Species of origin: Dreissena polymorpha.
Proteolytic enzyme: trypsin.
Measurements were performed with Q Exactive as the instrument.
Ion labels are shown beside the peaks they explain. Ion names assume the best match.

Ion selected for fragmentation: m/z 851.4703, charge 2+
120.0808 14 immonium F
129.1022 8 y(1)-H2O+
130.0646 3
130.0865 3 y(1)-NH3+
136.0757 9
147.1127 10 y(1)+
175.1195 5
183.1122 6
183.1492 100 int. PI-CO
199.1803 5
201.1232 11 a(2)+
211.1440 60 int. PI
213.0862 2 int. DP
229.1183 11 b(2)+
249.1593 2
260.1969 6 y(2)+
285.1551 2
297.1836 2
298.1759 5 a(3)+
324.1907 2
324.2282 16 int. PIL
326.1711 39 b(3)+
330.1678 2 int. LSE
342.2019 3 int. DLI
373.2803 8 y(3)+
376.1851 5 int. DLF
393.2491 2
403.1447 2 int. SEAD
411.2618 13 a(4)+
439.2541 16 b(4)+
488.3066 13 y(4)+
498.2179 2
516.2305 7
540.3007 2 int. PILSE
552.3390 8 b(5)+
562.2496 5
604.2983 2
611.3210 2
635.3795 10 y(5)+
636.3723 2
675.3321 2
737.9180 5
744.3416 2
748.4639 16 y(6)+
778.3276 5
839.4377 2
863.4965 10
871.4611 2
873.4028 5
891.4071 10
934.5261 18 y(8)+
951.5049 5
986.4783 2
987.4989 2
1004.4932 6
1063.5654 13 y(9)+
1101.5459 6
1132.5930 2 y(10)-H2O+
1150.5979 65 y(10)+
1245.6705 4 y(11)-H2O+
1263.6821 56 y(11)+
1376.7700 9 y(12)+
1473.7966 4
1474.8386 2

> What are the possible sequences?
LDPILSEADLFDLIK [0.99]

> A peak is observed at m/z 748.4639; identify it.
Ion: y(6)+. m/z: 748.4639. Corresponds to the last 6 residues (LFDLIK), charge 1+.

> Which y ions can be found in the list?
y1, y2, y3, y4, y5, y6, y8, y9, y10, y11 and y12.

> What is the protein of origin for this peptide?
Maestro heat-like repeat-containing protein family member 1 (DPMN_177843, A0A9D4IM11), residues 858 to 872.